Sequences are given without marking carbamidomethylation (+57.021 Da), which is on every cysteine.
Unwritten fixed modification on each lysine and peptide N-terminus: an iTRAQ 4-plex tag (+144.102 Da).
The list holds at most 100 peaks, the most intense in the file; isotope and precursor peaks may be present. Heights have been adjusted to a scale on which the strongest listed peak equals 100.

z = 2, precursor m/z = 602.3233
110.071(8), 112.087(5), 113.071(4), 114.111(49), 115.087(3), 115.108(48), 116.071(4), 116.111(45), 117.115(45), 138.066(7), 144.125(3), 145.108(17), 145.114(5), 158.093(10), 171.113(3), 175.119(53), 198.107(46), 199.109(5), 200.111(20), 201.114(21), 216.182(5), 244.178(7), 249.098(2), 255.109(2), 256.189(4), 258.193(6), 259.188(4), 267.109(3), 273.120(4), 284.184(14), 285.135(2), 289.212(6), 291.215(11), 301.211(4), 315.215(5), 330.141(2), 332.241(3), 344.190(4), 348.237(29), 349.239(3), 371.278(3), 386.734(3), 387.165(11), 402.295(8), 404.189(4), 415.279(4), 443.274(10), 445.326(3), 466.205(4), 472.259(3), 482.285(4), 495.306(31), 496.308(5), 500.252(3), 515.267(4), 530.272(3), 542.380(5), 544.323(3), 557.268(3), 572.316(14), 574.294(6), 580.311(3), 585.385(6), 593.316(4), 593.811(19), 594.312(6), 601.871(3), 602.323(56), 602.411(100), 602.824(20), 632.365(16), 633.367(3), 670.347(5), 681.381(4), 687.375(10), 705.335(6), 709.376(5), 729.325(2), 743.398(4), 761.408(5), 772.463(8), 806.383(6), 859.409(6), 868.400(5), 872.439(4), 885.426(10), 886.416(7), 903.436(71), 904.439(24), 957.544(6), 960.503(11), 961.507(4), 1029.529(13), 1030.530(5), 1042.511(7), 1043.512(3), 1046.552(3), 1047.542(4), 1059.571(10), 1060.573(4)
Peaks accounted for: 175.12 (y_1 +R) | 404.19 (y_4 +GGD) | 574.29 (y_6 +GI) | 705.34 (y_7 +M) | 806.38 (y_8 +T) | 903.44 (y_9 +P) | 301.21 (b_1 +R) | 687.38 (b_5) | 344.19 (b_5²⁺) | 1029.53 (b_9) | 515.27 (b_9²⁺) | 158.09 (y_1-NH3) | 273.12 (y_2-NH3) | 330.14 (y_3-NH3) | 387.17 (y_4-NH3) | 500.25 (y_5-NH3) | 557.27 (y_6-NH3) | 885.43 (y_9-H2O) | 886.42 (y_9-NH3) | 482.29 (b_3-NH3) | 670.35 (b_5-NH3) | 593.32 (prec-H2O²⁺) | 593.81 (prec-NH3²⁺) | 602.32 (prec²⁺) | 112.09 (imm(R-NH3)) | 145.11 (whole tag) | 114.11 (tag reporter) | 115.11 (tag reporter) | 116.11 (tag reporter) | 117.12 (tag reporter) | 594.31 (prec-NH3²⁺+i) | 602.82 (prec²⁺+i) | 904.44 (y_9+i) | 1030.53 (b_9+i)
Assignment: RPTMGIGGDR, probability 99%
Molecular formula: C46[13C]3H86N17[15N]O15S
Theoretical neutral mass: 1202.6312 Da
Explained intensity: 51%
Bonds covered: 7 of 9
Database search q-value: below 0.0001
Source protein: EF-hand domain-containing protein 1 (Efhc1, Q9D9T8)
Position in protein: 42-51
Order not shown by the fragments: G7-D9

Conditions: The sample originates from Mus musculus. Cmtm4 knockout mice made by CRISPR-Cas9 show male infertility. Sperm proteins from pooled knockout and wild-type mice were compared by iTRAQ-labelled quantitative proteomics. Sample conditions: material: sperm; itraq mix: Cmtm4 knockout and wild type. Proteolysis: trypsin. Which instrument? Q Exactive.